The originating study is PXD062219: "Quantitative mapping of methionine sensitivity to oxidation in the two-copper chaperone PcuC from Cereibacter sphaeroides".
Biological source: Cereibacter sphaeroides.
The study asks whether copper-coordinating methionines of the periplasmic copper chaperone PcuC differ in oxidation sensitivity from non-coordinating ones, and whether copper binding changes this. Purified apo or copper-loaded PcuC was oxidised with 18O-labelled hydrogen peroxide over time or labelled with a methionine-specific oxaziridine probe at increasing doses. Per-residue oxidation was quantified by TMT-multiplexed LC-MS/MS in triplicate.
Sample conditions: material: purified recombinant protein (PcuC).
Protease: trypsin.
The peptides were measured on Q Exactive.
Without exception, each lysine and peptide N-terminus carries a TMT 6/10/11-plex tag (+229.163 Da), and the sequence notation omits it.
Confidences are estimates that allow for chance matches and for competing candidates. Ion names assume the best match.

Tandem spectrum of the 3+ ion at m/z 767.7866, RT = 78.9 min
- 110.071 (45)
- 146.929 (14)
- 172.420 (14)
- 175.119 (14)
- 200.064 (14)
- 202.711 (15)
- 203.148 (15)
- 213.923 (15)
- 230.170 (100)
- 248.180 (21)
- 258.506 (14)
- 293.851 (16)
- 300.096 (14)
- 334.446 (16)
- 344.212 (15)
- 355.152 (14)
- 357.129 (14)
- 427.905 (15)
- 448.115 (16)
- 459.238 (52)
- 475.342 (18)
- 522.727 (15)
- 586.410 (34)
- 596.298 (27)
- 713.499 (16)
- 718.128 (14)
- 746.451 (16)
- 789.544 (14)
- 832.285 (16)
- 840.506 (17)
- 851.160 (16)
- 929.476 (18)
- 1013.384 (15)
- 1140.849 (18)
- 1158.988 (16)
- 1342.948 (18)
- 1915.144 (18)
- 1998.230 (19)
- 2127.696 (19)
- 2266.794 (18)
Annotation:
y3: 586.410
b2: 344.212
b3: 459.238
b4: 596.298
imm H: 110.071
intact tag: 230.170
Call: GGDHVM(ox)LMGLTKPLK with an M+1 precursor [25%]; GGDHVMLM(ox)GLTKPLK with an M+1 precursor [25%]; something unlisted [50%]
Too few site-determining ions to place the modification firmly.